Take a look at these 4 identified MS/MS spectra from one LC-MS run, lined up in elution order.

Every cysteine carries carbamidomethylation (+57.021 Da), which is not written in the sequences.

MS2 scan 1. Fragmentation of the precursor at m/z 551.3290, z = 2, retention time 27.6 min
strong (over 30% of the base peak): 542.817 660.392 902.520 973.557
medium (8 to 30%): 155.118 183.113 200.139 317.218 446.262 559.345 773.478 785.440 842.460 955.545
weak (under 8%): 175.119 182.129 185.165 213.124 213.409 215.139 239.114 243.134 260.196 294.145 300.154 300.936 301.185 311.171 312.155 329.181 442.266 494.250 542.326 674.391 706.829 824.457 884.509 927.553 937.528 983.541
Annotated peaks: y(2) +IK = 260.20; y(3) +G = 317.22; y(4) +E = 446.26; y(5) +L = 559.35; y(6) +T = 660.39; y(7) +L = 773.48; y(8) +E = 902.52; y(9) +A = 973.56; b(2) +KA = 200.14; b(3) +E = 329.18; b(4) +L = 442.27; b(7) +TLE = 785.44; b(8) +G = 842.46; b(9) +I = 955.55; y(8)-H2O = 884.51; b(2)-H2O = 182.13; b(2)-NH3 = 183.11; b(3)-H2O = 311.17; b(3)-NH3 = 312.16; b(8)-H2O = 824.46; b(9)-H2O = 937.53; a(3) = 301.19; a(9) = 927.55; precursor-H2O^2+ = 542.33; precursor-NH3^2+ = 542.82; int LT = 215.14; int EL = 243.13; int LEG = 300.15
Leading candidate: KAELTLEGIK, firm, 99%
Molecular formula: C49H88N12O16

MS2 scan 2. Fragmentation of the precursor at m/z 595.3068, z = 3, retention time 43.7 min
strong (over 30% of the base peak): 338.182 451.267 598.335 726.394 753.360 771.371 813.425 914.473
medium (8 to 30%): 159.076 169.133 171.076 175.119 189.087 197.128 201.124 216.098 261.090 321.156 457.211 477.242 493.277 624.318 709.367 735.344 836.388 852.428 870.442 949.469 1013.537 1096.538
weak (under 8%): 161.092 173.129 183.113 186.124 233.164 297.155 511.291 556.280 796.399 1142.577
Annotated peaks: y(1) +R = 175.12; y(2) +Y = 338.18; y(3) +L = 451.27; y(4) +F = 598.34; y(5) +Q = 726.39; y(6) +S = 813.43; y(7) +T = 914.47; y(8) +V = 1013.54; y(9) +E = 1142.58; b(5) = 511.29; b(7) +ME = 771.37; b(8) +V = 870.44; y(2)-NH3 = 321.16; y(5)-NH3 = 709.37; y(6)-NH3 = 796.40; b(3)-H2O = 297.16; b(5)-H2O = 493.28; b(6)-H2O = 624.32; b(7)-H2O = 753.36; b(8)-H2O = 852.43; b(9)-H2O^2+ = 477.24; a(2) = 159.08; int TS-CO = 161.09; int PV-CO = 169.13; int TS-H2O = 171.08; int VT-CO = 173.13; int VT-H2O = 183.11; int GK = 186.12; int TS = 189.09; int PV = 197.13; int VT = 201.12; int SQ = 216.10; int ME = 261.09; int PVME = 457.21; int PVMEV = 556.28
Leading candidate: EGKPVMEVTSQFLYR, firm, 99%
Molecular formula: C80H126N20O24S
Probably mixed in: SAQGFTVFLTGYHSSGK (3+, m/z 596.30): y(7) = 735.34; y(8) = 836.39; y(9) = 949.47; y(10) = 1096.54

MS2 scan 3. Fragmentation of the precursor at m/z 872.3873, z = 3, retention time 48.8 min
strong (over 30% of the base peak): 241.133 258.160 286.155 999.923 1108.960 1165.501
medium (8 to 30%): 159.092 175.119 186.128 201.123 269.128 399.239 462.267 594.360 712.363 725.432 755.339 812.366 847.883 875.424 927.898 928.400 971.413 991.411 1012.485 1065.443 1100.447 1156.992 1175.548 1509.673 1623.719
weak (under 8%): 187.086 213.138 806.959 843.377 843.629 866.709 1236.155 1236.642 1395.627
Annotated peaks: y(1) +R = 175.12; y(4) +SVT = 462.27; y(6) +SY = 712.36; y(7) +Y = 875.42; y(8) +H = 1012.49; y(9) +Y = 1175.55; y(11) +GY = 1395.63; y(13) +GG = 1509.67; y(13)^2+ = 755.34; y(14) +N = 1623.72; y(14)^2+ = 812.37; y(15)^2+ +A = 847.88; y(16)^2+ +C = 927.90; y(17)^2+ +S = 971.41; y(18)^2+ +G = 999.92; y(19)^2+ +M = 1065.44; y(20)^2+ +S = 1108.96; y(21)^2+ +I = 1165.50; b(2) +WV = 286.16; b(3) +I = 399.24; y(18)-NH3^2+ = 991.41; y(20)-NH3^2+ = 1100.45; y(21)-NH3^2+ = 1156.99; a(2) = 258.16; precursor-NH3^3+ = 866.71; int IS = 201.12; imm. W = 159.09; y(16)^2+ 13C = 928.40
Leading candidate: WVISMGSCANGGGYYHYSYSVTR, firm, 99%
Molecular formula: C116H163N31O35S2

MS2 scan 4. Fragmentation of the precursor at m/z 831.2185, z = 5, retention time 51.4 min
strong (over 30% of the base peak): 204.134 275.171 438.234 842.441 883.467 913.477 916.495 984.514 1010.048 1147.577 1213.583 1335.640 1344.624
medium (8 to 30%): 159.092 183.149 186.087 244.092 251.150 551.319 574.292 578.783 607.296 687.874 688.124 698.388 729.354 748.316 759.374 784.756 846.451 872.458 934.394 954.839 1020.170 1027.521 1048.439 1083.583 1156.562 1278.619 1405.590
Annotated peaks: y(20)^2+ = 1010.05; y(21)^2+ +F = 1083.58; y(23)^3+ +SV = 784.76; y(25)^3+ +NA = 846.45; y(27)^3+ +PI = 916.50; y(28)^3+ +D = 954.84; b(6) = 748.32; b(7) +W = 934.39; b(8) +N = 1048.44; b(11) +LED = 1405.59; imm. W = 159.09
Leading candidate: TKEEEMWNLEDPINASVFPGHQGGPHNHTITALAVALK, good, 90%
Molecular formula: C184H283N51O57S
Probably mixed in: LHTETFIANEGMYTGQFIYAGK (3+, m/z 831.07): y(2) = 204.13; b(2) = 251.15; y(3) = 275.17; y(4) = 438.23; y(5) = 551.32; y(6) = 698.39; b(6) = 729.35; b(7) = 842.44; y(8) = 883.47; b(8) = 913.48; y(9) = 984.51; b(9) = 1027.52; y(10) = 1147.58; b(10) = 1156.56; b(11) = 1213.58; y(11) = 1278.62; y(12) = 1335.64; b(12) = 1344.62

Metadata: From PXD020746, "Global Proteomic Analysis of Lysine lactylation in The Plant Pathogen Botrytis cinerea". Proteome-wide survey of lysine lactylation in the necrotrophic plant pathogen Botrytis cinerea. Mycelial proteins from a pooled set of cultures were digested, lactylated peptides were enriched with a pan anti-lactyllysine antibody and identified by LC-MS/MS; there is no comparison between conditions. Mycelia grown in YEPD, lysed in urea buffer, TCA/acetone precipitated, trypsin digested, high-pH reverse-phase fractionated, anti-lactyllysine immunoaffinity enriched; nanoLC C18 reversed-phase, Q Exactive Orbitrap data-dependent MS/MS. Digest: trypsin. The mass spectrometer used was Q Exactive HF, with HCD as the fragmentation method.